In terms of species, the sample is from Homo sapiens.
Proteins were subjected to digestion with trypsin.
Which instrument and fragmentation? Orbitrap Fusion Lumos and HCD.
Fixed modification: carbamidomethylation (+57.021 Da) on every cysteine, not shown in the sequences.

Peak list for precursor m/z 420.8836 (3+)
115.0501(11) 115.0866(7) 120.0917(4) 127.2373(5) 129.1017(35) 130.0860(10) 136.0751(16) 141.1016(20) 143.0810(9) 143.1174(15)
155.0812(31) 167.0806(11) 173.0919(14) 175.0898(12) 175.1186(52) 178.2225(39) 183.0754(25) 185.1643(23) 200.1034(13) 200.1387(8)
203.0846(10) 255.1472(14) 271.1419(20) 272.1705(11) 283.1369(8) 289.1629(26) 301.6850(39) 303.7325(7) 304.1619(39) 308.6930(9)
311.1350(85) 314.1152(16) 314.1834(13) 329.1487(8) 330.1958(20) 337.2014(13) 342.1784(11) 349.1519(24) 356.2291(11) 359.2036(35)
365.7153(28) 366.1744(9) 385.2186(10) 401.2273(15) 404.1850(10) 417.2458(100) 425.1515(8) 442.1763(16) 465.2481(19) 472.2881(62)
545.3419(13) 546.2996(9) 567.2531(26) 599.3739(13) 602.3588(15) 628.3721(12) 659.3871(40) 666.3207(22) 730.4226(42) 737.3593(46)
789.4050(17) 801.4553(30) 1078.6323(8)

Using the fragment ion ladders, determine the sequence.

Precursor m/z 420.8836, charge 3+, neutral mass 1259.629 Da.

y series from the C-terminal end, starting value H2O + H+ (19.018):
y1 175.1186: +156.1008 = R
y2 304.1619: +129.0433 = E
y3 417.2458: +113.0839 = L/I
y ion 659.3871: +242.1413 = maybe E + L/I, or K + N; order not shown
y ion 730.4226: +71.0355 = A
y ion 801.4553: +71.0327 = A
What is left from the last y ion to MH+: 459.18 = residues left unassigned

The steps fix <gap 459.18>AA<gap 242.1413>LER, where a mass stands for residues that they leave open. Read L as L or I.

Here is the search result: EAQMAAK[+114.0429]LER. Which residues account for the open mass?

EAQM accounts for the 459.18 gap (calc. 459.179).
K[+114.0429] accounts for the 242.1413 gap (calc. 242.138).
Whole peptide: calculated 1259.629 Da, measured 1259.629.

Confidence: 99%
Annotated peaks:
* 417.25 = y3
* 311.14 = b3-H2O
* 175.12 = y1
* 730.42 = y5
* 659.39 = y4
* 304.16 = y2
* 801.46 = y6
* 365.72 = y5++
* 183.08 = b2-H2O
* 330.20 = y4++
* 442.18 = b4-H2O
* 401.23 = y6++
* 173.09 = a2
* 385.22 = int AAK[+114.0429]
* 329.15 = b3